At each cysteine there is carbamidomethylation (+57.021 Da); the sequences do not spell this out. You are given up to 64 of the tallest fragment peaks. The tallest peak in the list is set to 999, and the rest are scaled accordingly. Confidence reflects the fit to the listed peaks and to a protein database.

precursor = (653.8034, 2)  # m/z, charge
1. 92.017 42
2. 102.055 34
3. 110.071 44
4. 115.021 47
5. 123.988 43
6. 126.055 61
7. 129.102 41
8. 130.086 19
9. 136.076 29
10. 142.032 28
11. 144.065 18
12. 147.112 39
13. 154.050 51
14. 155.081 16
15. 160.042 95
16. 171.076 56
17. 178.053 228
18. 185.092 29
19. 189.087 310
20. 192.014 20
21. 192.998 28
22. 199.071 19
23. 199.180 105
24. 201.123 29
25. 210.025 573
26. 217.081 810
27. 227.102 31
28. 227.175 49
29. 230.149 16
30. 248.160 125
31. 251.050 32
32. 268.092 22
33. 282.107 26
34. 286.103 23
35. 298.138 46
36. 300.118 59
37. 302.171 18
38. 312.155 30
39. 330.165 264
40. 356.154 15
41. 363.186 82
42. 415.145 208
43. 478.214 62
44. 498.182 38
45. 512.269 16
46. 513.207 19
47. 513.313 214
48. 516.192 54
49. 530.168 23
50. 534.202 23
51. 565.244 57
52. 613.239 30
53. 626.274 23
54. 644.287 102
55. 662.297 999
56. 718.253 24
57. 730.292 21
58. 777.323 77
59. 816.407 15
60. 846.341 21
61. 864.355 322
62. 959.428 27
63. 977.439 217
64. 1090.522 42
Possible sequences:
- SEILSDPSDDTK (0.99)
PTMs: none
Molecular formula: C53H87N13O25
Calculated mass: 1305.5936 Da
Matched intensity: 69%
Backbone bonds with an ion: 10 of 11
Protein match: Desmoplakin (DSP, P15924)
Residues: 2402-2413
Species: Homo sapiens
Observed mass: 1305.592 Da
Specificity: one end was not made by the enzyme
Labelled peaks:
1. 92.017 42 "unknown"
2. 102.055 34 "imm E"
3. 110.071 44 "unknown"
4. 115.021 47 "unknown"
5. 123.988 43 "unknown"
6. 126.055 61 "unknown"
7. 129.102 41 "y1-H2O"
8. 130.086 19 "y1-NH3"
9. 136.076 29 "unknown"
10. 142.032 28 "unknown"
11. 144.065 18 "unknown"
12. 147.112 39 "y1"
13. 154.050 51 "unknown"
14. 155.081 16 "unknown"
15. 160.042 95 "unknown"
16. 171.076 56 "unknown"
17. 178.053 228 "unknown"
18. 185.092 29 "internal-PS"
19. 189.087 310 "a2"
20. 192.014 20 "unknown"
21. 192.998 28 "unknown"
22. 199.071 19 "b2-H2O"
23. 199.180 105 "internal-IL-CO"
24. 201.123 29 "internal-LS"
25. 210.025 573 "unknown"
26. 217.081 810 "b2"
27. 227.102 31 "unknown"
28. 227.175 49 "internal-IL"
29. 230.149 16 "y2-H2O"
30. 248.160 125 "y2"
31. 251.050 32 "unknown"
32. 268.092 22 "unknown"
33. 282.107 26 "internal-SDP-H2O"
34. 286.103 23 "unknown"
35. 298.138 46 "unknown"
36. 300.118 59 "internal-SDP"
37. 302.171 18 "a3"
38. 312.155 30 "b3-H2O"
39. 330.165 264 "b3"
40. 356.154 15 "unknown"
41. 363.186 82 "y3"
42. 415.145 208 "internal-DPSD"
43. 478.214 62 "y4"
44. 498.182 38 "unknown"
45. 512.269 16 "b5-H2O"
46. 513.207 19 "unknown"
47. 513.313 214 "unknown"
48. 516.192 54 "internal-PSDDT"
49. 530.168 23 "unknown"
50. 534.202 23 "unknown"
51. 565.244 57 "y5"
52. 613.239 30 "unknown"
53. 626.274 23 "unknown"
54. 644.287 102 "y6-H2O"
55. 662.297 999 "y6"
56. 718.253 24 "unknown"
57. 730.292 21 "unknown"
58. 777.323 77 "y7"
59. 816.407 15 "unknown"
60. 846.341 21 "y8-H2O"
61. 864.355 322 "y8"
62. 959.428 27 "y9-H2O"
63. 977.439 217 "y9"
64. 1090.522 42 "y10"

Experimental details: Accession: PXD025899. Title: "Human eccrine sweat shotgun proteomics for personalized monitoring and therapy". This one is from Homo sapiens. Eccrine sweat from healthy adult volunteers, collected by a standardized pilocarpine iontophoresis method, was profiled by shotgun proteomics to build a deep reference sweat proteome. Individual samples were run in three series, each with a pooled sample analysed in narrow m/z ranges to build a library for match-between-runs. Inter-individual variability was related to sweat secretion parameters. Sample details: material: eccrine sweat; clinical group: healthy. The digestion used trypsin. Run on Q Exactive Plus. Fragments with a clear isotope pattern were recalculated as singly charged ions.